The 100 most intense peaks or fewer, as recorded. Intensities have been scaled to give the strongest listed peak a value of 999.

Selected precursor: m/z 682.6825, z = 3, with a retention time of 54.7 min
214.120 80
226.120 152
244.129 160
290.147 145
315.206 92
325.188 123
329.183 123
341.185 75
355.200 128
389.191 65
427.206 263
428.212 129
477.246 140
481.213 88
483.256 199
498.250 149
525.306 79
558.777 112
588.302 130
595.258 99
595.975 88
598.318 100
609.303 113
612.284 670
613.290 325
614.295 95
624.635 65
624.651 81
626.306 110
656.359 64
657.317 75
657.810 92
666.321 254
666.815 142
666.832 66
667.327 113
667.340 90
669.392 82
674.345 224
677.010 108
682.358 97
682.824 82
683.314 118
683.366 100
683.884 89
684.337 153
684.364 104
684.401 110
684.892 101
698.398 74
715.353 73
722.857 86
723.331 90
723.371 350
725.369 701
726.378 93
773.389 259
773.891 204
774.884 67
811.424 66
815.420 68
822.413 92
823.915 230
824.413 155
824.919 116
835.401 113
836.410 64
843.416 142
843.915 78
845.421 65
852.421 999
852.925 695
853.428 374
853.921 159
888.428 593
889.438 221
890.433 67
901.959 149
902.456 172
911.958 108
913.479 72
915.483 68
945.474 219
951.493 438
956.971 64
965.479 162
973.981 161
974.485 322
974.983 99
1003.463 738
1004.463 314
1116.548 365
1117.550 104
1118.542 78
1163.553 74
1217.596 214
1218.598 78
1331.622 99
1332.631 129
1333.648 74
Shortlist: unassigned
Precursor neutral mass: 2045.026 Da

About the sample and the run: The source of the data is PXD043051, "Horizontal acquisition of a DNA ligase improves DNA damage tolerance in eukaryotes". Sampled organism(s): Adineta vaga. Recorded for this sample: material: whole animal soluble protein extract. Digested with trypsin. The instrument was timsTOF Pro.